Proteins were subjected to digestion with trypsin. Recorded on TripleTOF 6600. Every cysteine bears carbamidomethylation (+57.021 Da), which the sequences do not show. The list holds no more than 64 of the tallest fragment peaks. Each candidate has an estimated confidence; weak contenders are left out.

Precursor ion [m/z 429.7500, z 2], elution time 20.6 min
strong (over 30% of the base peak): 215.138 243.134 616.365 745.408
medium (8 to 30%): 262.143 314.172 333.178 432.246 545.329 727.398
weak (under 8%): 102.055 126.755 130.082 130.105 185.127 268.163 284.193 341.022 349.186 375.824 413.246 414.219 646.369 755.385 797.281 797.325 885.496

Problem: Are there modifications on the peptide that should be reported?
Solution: None.

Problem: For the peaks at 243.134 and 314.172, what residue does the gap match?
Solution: The observed gap, 71.038, agrees with the residue mass of alanine (A), 71.037.

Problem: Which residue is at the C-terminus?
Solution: Lysine (K).

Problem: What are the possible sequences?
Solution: IEALVADK - confident

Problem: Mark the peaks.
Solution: 102.055 imm. E; 185.127 int. AL; 215.138 a2; 243.134 b2; 262.143 y2; 314.172 b3; 333.178 y3; 432.246 y4; 545.329 y5; 616.365 y6; 727.398 y7-18; 745.408 y7

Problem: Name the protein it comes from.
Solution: Thioredoxin-like protein Clot (LOC101506163, A0A1S2Z192), residues 125 to 132.

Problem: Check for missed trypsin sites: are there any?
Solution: No site was missed.

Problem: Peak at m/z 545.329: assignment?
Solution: The ion observed at m/z 545.329 is y5. It represents the last 5 residues (LVADK), charge 1+.

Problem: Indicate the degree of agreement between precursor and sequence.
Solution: Computed m/z 429.7502, giving -0.4 ppm error.